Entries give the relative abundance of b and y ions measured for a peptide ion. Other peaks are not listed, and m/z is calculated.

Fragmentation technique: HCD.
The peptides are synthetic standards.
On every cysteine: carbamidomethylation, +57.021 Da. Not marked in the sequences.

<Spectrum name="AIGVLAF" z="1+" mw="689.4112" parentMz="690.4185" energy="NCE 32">
<msms>
<p mz="166.086" intensity="17" assignment="y1"/>
<p mz="185.128" intensity="56" assignment="b2"/>
<p mz="237.123" intensity="16" assignment="y2"/>
<p mz="242.150" intensity="89" assignment="b3"/>
<p mz="341.218" intensity="100" assignment="b4"/>
<p mz="350.207" intensity="8" assignment="y3"/>
<p mz="454.302" intensity="15" assignment="b5"/>
<p mz="525.340" intensity="6" assignment="b6"/>
</msms>
</Spectrum>

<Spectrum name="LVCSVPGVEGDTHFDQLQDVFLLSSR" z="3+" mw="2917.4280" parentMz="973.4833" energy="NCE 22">
<msms>
<p mz="213.160" intensity="6" assignment="b2"/>
<p mz="349.183" intensity="2" assignment="y3"/>
<p mz="373.190" intensity="8" assignment="b3"/>
<p mz="460.222" intensity="7" assignment="b4"/>
<p mz="559.291" intensity="19" assignment="b5"/>
<p mz="989.487" intensity="2" assignment="y17++"/>
<p mz="1054.008" intensity="2" assignment="y18++"/>
<p mz="1132.053" intensity="1" assignment="y20++"/>
<p mz="1180.579" intensity="100" assignment="y21++"/>
<p mz="1230.114" intensity="4" assignment="y22++"/>
<p mz="1273.630" intensity="7" assignment="y23++"/>
<p mz="1353.645" intensity="7" assignment="y24++"/>
</msms>
</Spectrum>

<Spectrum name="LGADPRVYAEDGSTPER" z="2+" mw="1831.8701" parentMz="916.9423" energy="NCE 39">
<msms>
<p mz="171.113" intensity="6" assignment="b2"/>
<p mz="175.119" intensity="39" assignment="y1"/>
<p mz="242.150" intensity="2" assignment="b3"/>
<p mz="357.177" intensity="3" assignment="b4"/>
<p mz="401.214" intensity="12" assignment="y3"/>
<p mz="502.262" intensity="2" assignment="y4"/>
<p mz="610.331" intensity="1" assignment="b6"/>
<p mz="646.315" intensity="51" assignment="y6"/>
<p mz="690.331" intensity="2" assignment="y12++"/>
<p mz="716.839" intensity="14" assignment="b14++"/>
<p mz="738.857" intensity="100" assignment="y13++"/>
<p mz="761.342" intensity="8" assignment="y7"/>
<p mz="890.385" intensity="6" assignment="y8"/>
<p mz="961.422" intensity="11" assignment="y9"/>
<p mz="1072.542" intensity="1" assignment="b10"/>
<p mz="1124.485" intensity="18" assignment="y10"/>
<p mz="1187.569" intensity="3" assignment="b11"/>
<p mz="1223.554" intensity="14" assignment="y11"/>
</msms>
</Spectrum>

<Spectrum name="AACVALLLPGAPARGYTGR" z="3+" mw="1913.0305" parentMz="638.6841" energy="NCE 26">
<msms>
<p mz="143.081" intensity="1" assignment="b2"/>
<p mz="303.112" intensity="19" assignment="b3"/>
<p mz="402.181" intensity="8" assignment="b4"/>
<p mz="439.236" intensity="1" assignment="y8++"/>
<p mz="473.218" intensity="10" assignment="b5"/>
<p mz="503.265" intensity="1" assignment="y10++"/>
<p mz="551.791" intensity="60" assignment="y11++"/>
<p mz="586.302" intensity="10" assignment="b6"/>
<p mz="608.333" intensity="54" assignment="y12++"/>
<p mz="664.875" intensity="64" assignment="y13++"/>
<p mz="699.386" intensity="8" assignment="b7"/>
<p mz="721.417" intensity="60" assignment="y14++"/>
<p mz="756.936" intensity="100" assignment="y15++"/>
<p mz="806.470" intensity="33" assignment="y16++"/>
<p mz="812.470" intensity="4" assignment="b8"/>
<p mz="886.485" intensity="8" assignment="y17++"/>
</msms>
</Spectrum>

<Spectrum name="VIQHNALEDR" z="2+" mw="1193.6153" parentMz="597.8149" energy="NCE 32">
<msms>
<p mz="175.119" intensity="30" assignment="y1"/>
<p mz="213.160" intensity="22" assignment="b2"/>
<p mz="290.146" intensity="27" assignment="y2"/>
<p mz="341.218" intensity="15" assignment="b3"/>
<p mz="419.188" intensity="16" assignment="y3"/>
<p mz="427.709" intensity="63" assignment="y7++"/>
<p mz="478.277" intensity="8" assignment="b4"/>
<p mz="491.739" intensity="21" assignment="y8++"/>
<p mz="532.273" intensity="18" assignment="y4"/>
<p mz="548.281" intensity="38" assignment="y9++"/>
<p mz="592.320" intensity="7" assignment="b5"/>
<p mz="603.310" intensity="33" assignment="y5"/>
<p mz="663.357" intensity="9" assignment="b6"/>
<p mz="717.353" intensity="86" assignment="y6"/>
<p mz="776.441" intensity="3" assignment="b7"/>
<p mz="854.411" intensity="100" assignment="y7"/>
<p mz="905.484" intensity="4" assignment="b8"/>
<p mz="982.470" intensity="69" assignment="y8"/>
<p mz="1020.511" intensity="7" assignment="b9"/>
<p mz="1095.554" intensity="2" assignment="y9"/>
</msms>
</Spectrum>

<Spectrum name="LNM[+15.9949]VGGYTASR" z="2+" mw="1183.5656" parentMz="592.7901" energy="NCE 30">
<msms>
<p mz="175.119" intensity="7" assignment="y1"/>
<p mz="228.134" intensity="19" assignment="b2"/>
<p mz="262.151" intensity="4" assignment="y2"/>
<p mz="333.188" intensity="3" assignment="y3"/>
<p mz="375.170" intensity="31" assignment="b3"/>
<p mz="434.236" intensity="9" assignment="y4"/>
<p mz="474.238" intensity="3" assignment="b4"/>
<p mz="479.227" intensity="11" assignment="y9++"/>
<p mz="531.260" intensity="1" assignment="b5"/>
<p mz="536.248" intensity="8" assignment="y10++"/>
<p mz="597.299" intensity="5" assignment="y5"/>
<p mz="654.321" intensity="15" assignment="y6"/>
<p mz="711.342" intensity="100" assignment="y7"/>
<p mz="810.410" intensity="46" assignment="y8"/>
<p mz="957.446" intensity="13" assignment="y9"/>
<p mz="1071.489" intensity="3" assignment="y10"/>
</msms>
</Spectrum>

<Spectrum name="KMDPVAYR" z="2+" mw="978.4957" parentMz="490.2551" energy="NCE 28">
<msms>
<p mz="175.119" intensity="4" assignment="y1"/>
<p mz="260.143" intensity="6" assignment="b2"/>
<p mz="303.174" intensity="3" assignment="y5++"/>
<p mz="338.182" intensity="2" assignment="y2"/>
<p mz="375.170" intensity="26" assignment="b3"/>
<p mz="409.219" intensity="3" assignment="y3"/>
<p mz="508.288" intensity="3" assignment="y4"/>
<p mz="605.341" intensity="100" assignment="y5"/>
<p mz="720.367" intensity="50" assignment="y6"/>
<p mz="851.408" intensity="45" assignment="y7"/>
</msms>
</Spectrum>

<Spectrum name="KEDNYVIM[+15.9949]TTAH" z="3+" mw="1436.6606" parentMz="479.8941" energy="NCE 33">
<msms>
<p mz="156.077" intensity="100" assignment="y1"/>
<p mz="227.114" intensity="28" assignment="y2"/>
<p mz="258.145" intensity="3" assignment="b2"/>
<p mz="288.626" intensity="2" assignment="y5++"/>
<p mz="328.162" intensity="17" assignment="y3"/>
<p mz="345.168" intensity="9" assignment="y6++"/>
<p mz="373.172" intensity="6" assignment="b3"/>
<p mz="375.177" intensity="2" assignment="b6++"/>
<p mz="429.209" intensity="29" assignment="y4"/>
<p mz="487.215" intensity="25" assignment="b4"/>
<p mz="576.245" intensity="39" assignment="y5"/>
<p mz="650.278" intensity="56" assignment="b5"/>
<p mz="689.329" intensity="24" assignment="y6"/>
<p mz="749.346" intensity="24" assignment="b6"/>
<p mz="788.397" intensity="1" assignment="y7"/>
<p mz="862.430" intensity="4" assignment="b7"/>
</msms>
</Spectrum>

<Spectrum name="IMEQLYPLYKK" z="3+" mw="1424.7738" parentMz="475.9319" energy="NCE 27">
<msms>
<p mz="147.113" intensity="4" assignment="y1"/>
<p mz="245.132" intensity="10" assignment="b2"/>
<p mz="275.208" intensity="6" assignment="y2"/>
<p mz="324.708" intensity="24" assignment="y5++"/>
<p mz="374.174" intensity="1" assignment="b3"/>
<p mz="406.239" intensity="4" assignment="y6++"/>
<p mz="438.271" intensity="12" assignment="y3"/>
<p mz="462.781" intensity="1" assignment="y7++"/>
<p mz="502.233" intensity="26" assignment="b4"/>
<p mz="526.811" intensity="5" assignment="y8++"/>
<p mz="551.355" intensity="8" assignment="y4"/>
<p mz="591.332" intensity="16" assignment="y9++"/>
<p mz="615.317" intensity="23" assignment="b5"/>
<p mz="648.408" intensity="100" assignment="y5"/>
<p mz="656.852" intensity="39" assignment="y10++"/>
<p mz="778.380" intensity="2" assignment="b6"/>
<p mz="811.471" intensity="17" assignment="y6"/>
<p mz="924.555" intensity="12" assignment="y7"/>
<p mz="1052.614" intensity="4" assignment="y8"/>
<p mz="1181.656" intensity="1" assignment="y9"/>
</msms>
</Spectrum>

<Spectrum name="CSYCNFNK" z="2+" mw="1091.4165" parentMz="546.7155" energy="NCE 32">
<msms>
<p mz="147.113" intensity="24" assignment="y1"/>
<p mz="248.070" intensity="45" assignment="b2"/>
<p mz="261.156" intensity="45" assignment="y2"/>
<p mz="341.652" intensity="1" assignment="y5++"/>
<p mz="408.224" intensity="28" assignment="y3"/>
<p mz="411.133" intensity="21" assignment="b3"/>
<p mz="423.184" intensity="6" assignment="y6++"/>
<p mz="522.267" intensity="39" assignment="y4"/>
<p mz="571.164" intensity="7" assignment="b4"/>
<p mz="682.298" intensity="73" assignment="y5"/>
<p mz="685.207" intensity="5" assignment="b5"/>
<p mz="845.361" intensity="100" assignment="y6"/>
<p mz="932.393" intensity="52" assignment="y7"/>
</msms>
</Spectrum>

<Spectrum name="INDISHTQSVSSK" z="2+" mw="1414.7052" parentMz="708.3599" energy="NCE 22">
<msms>
<p mz="147.113" intensity="20" assignment="y1"/>
<p mz="228.134" intensity="13" assignment="b2"/>
<p mz="234.145" intensity="12" assignment="y2"/>
<p mz="321.177" intensity="38" assignment="y3"/>
<p mz="343.161" intensity="58" assignment="b3"/>
<p mz="456.245" intensity="31" assignment="b4"/>
<p mz="507.277" intensity="11" assignment="y5"/>
<p mz="537.283" intensity="31" assignment="y10++"/>
<p mz="543.277" intensity="8" assignment="b5"/>
<p mz="594.796" intensity="50" assignment="y11++"/>
<p mz="635.336" intensity="18" assignment="y6"/>
<p mz="651.818" intensity="39" assignment="y12++"/>
<p mz="680.336" intensity="17" assignment="b6"/>
<p mz="736.384" intensity="30" assignment="y7"/>
<p mz="873.442" intensity="35" assignment="y8"/>
<p mz="909.442" intensity="7" assignment="b8"/>
<p mz="960.474" intensity="100" assignment="y9"/>
<p mz="996.474" intensity="10" assignment="b9"/>
<p mz="1073.559" intensity="17" assignment="y10"/>
<p mz="1095.543" intensity="19" assignment="b10"/>
<p mz="1182.575" intensity="12" assignment="b11"/>
<p mz="1188.585" intensity="18" assignment="y11"/>
<p mz="1269.607" intensity="8" assignment="b12"/>
</msms>
</Spectrum>

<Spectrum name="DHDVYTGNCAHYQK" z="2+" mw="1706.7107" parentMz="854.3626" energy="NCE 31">
<msms>
<p mz="253.093" intensity="86" assignment="b2"/>
<p mz="368.120" intensity="100" assignment="b3"/>
<p mz="438.235" intensity="10" assignment="y3"/>
<p mz="467.188" intensity="43" assignment="b4"/>
<p mz="575.294" intensity="13" assignment="y4"/>
<p mz="630.252" intensity="9" assignment="b5"/>
<p mz="806.361" intensity="13" assignment="y6"/>
<p mz="977.426" intensity="19" assignment="y8"/>
<p mz="1078.474" intensity="35" assignment="y9"/>
<p mz="1241.537" intensity="61" assignment="y10"/>
<p mz="1340.605" intensity="21" assignment="y11"/>
<p mz="1455.632" intensity="21" assignment="y12"/>
</msms>
</Spectrum>

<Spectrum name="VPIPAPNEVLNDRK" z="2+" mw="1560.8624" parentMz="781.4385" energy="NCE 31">
<msms>
<p mz="147.113" intensity="9" assignment="y1"/>
<p mz="197.128" intensity="59" assignment="b2"/>
<p mz="303.214" intensity="11" assignment="y2"/>
<p mz="310.213" intensity="19" assignment="b3"/>
<p mz="407.265" intensity="2" assignment="b4"/>
<p mz="478.302" intensity="7" assignment="b5"/>
<p mz="532.284" intensity="3" assignment="y4"/>
<p mz="542.791" intensity="64" assignment="y9++"/>
<p mz="578.309" intensity="9" assignment="y10++"/>
<p mz="626.836" intensity="100" assignment="y11++"/>
<p mz="645.368" intensity="7" assignment="y5"/>
<p mz="683.378" intensity="13" assignment="y12++"/>
<p mz="731.904" intensity="12" assignment="y13++"/>
<p mz="744.436" intensity="6" assignment="y6"/>
<p mz="873.479" intensity="3" assignment="y7"/>
<p mz="987.522" intensity="4" assignment="y8"/>
<p mz="1030.593" intensity="2" assignment="b10"/>
<p mz="1084.575" intensity="39" assignment="y9"/>
<p mz="1155.612" intensity="9" assignment="y10"/>
<p mz="1252.664" intensity="100" assignment="y11"/>
<p mz="1365.749" intensity="11" assignment="y12"/>
</msms>
</Spectrum>